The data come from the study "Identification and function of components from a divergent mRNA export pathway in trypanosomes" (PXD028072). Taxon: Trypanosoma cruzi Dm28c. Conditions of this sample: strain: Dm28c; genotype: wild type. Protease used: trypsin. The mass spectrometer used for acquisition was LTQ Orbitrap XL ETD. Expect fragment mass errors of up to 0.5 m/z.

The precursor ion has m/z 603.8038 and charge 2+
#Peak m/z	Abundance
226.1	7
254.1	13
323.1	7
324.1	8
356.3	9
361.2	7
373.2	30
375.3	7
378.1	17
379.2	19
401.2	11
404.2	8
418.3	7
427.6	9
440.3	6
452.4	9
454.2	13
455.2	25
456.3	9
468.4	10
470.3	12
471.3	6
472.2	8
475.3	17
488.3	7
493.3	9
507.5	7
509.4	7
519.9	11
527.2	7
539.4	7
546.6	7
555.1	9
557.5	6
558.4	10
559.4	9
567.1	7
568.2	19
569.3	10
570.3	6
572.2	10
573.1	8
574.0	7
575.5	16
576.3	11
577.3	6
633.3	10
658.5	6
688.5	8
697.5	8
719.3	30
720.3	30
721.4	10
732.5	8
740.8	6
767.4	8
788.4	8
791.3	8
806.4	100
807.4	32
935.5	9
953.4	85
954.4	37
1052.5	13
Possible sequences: {"GPVFSEDAGSLK": 0.99}
Chemical formula: C53H83N13O19
Precursor error: +0.2 ppm
Matched intensity: 47%
Cleavages seen: 7 of 11
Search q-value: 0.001
Source protein: Nicalin (TCDM_01274, V5BPU6)
Location: 493-504
Organism: Trypanosoma cruzi
Observed mass: 1205.593 Da
Order not fixed by the main ion series: E6-D7, G9-K12
Interpreted peaks: 226.1 = a_3; 254.1 = b_3; 373.2 = a_4; 401.2 = b_4; 404.2 = y_4; 475.3 = y_5; 488.3 = b_5; 575.5 = y_11++; 719.3 = y_7; 806.4 = y_8; 807.4 = y_8 isotope; 935.5 = y_9-H2O; 953.4 = y_9; 954.4 = y_9 isotope; 1052.5 = y_10